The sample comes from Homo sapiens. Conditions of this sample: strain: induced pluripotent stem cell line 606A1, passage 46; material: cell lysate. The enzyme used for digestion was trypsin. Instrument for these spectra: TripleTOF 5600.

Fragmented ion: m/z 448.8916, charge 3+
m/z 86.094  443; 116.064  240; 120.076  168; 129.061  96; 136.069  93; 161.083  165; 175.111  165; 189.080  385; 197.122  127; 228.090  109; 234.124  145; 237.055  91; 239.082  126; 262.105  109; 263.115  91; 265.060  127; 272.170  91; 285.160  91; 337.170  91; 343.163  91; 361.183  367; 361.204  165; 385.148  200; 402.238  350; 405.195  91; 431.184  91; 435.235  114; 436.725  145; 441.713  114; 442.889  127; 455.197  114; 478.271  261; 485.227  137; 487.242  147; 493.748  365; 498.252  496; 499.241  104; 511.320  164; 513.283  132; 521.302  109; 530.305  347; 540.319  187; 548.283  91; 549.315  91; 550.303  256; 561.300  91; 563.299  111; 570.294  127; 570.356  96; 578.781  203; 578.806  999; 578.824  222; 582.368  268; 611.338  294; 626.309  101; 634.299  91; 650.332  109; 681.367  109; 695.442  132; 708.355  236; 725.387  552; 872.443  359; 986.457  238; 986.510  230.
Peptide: STGLNFNLHWR
Reliability: 0.99
Elemental formula: C61H89N19O16
Precursor error: -15.2 ppm
Bonds covered: 8 of 10
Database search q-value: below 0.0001
Taxon: Homo sapiens
Stretches of unproven order: S1-T2, W10-R11
Peak assignments: Imm-L/I at 86.094; y2 at 361.204; y6++ at 436.725; precursor-H2O+++ at 442.889; y7++ at 493.748; y3 at 498.252; y8++ at 550.303; y9-NH3++ at 570.294; y9++ at 578.806; y4 at 611.338; y5-NH3 at 708.355; y5 at 725.387; y6 at 872.443; y7 at 986.510